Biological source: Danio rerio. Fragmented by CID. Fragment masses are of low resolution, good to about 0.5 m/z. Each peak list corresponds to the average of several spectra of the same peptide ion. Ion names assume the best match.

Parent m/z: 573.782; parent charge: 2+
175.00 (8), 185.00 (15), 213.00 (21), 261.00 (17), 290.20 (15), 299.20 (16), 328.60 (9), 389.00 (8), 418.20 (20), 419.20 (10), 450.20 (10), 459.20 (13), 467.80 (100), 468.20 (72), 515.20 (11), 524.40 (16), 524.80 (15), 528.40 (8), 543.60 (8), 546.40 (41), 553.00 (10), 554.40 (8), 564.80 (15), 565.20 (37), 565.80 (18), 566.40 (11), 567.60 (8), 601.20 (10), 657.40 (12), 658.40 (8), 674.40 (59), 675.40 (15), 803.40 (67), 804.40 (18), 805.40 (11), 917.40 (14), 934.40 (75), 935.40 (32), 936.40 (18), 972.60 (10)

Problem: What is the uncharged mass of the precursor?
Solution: The m/z less the proton mass (1.00728), all multiplied by 2, is 1145.549 Da.

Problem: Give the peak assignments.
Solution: [(290.20, "y2 +DR"), (418.20, "y3 +Q"), (546.40, "y4 +Q"), (674.40, "y5 +Q"), (803.40, "y6 +E"), (934.40, "y7 +M"), (467.80, "y7 2+"), (524.40, "y8 2+ +L"), (601.20, "b5"), (972.60, "b8 +QQD"), (917.40, "y7-NH3"), (565.20, "prec-H2O 2+"), (675.40, "y5 M+1"), (804.40, "y6 M+1"), (935.40, "y7 M+1")]

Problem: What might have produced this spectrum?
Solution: VLMEQQQDR, near certain, 99%

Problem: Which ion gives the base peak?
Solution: Ion y7 2+ is the peak at m/z 467.80: the last 7 residues (MEQQQDR), charge 2+.

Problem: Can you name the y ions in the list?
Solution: y2, y3, y4, y5, y6, y7 and y8.